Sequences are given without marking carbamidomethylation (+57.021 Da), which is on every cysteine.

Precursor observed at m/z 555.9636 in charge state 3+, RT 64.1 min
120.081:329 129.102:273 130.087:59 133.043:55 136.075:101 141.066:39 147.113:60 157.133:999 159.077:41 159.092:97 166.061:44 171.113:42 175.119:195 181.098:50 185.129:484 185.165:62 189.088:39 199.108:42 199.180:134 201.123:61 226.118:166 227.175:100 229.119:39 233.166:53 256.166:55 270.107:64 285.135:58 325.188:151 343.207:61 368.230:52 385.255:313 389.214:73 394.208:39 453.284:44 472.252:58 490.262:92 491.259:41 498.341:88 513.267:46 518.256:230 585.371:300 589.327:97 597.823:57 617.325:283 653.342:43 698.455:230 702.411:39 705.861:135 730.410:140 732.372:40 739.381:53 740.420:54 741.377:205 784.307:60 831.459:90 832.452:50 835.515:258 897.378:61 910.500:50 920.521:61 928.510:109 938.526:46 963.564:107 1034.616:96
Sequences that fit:
1) ALASECAQHLSLPLR (confidence 99%)
Molecular formula: C71H120N22O22S | Theoretical neutral mass: 1664.8668 Da | Backbone bonds with an ion: 11 of 14 | Species: Homo sapiens | Observed mass: 1664.869 Da | Stretches of unproven order: A1-L2, S4-E5, P13-L14
Peaks accounted for:
- Imm-C(cam), 133.043
- internal-AS-H2O, 141.066
- a2, 157.133
- internal-AS, 159.077
- y1, 175.119
- b2, 185.129
- internal-LS, 201.123
- b3, 256.166
- b4-H2O, 325.188
- y3-NH3, 368.230
- y3, 385.255
- y4, 498.341
- y5, 585.371
- y10(2+), 597.823
- y11-H2O(2+), 653.342
- y6, 698.455
- y12(2+), 705.861
- y13-H2O(2+), 732.372
- y13(2+), 741.377
- y7, 835.515
- y8, 963.564
- y9, 1034.616

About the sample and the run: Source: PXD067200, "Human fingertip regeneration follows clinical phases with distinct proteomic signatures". Biological source: Homo sapiens. Recorded for this sample: material: wound fluid; clinical group: fingertip amputation wound; treatment: silicone finger cap. Protease used: trypsin. Spectra were acquired on Q Exactive HF.